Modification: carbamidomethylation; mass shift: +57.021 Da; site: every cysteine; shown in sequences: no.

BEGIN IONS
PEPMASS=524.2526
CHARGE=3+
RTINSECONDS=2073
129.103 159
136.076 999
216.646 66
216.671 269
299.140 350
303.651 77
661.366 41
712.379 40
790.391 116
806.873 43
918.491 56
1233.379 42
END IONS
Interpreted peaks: y1-H2O at 129.103; immonium Y at 136.076; a2 at 299.140; y7 at 790.391; y8 at 918.491
Sequence: YYYYKEDGTLQK
Probability: 60%
Other candidates: none of these, probability 40%
Measured neutral mass: 1569.736 Da

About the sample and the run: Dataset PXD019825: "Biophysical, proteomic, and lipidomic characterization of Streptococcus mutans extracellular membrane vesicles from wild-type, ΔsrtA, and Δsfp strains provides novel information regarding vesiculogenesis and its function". Biological source: Streptococcus mutans serotype C. Sample conditions: material: cytoplasmic membrane; medium: Terleckyj defined medium; genotype: sfp deletion. Proteolysis: trypsin. Spectra were acquired on Q Exactive HF.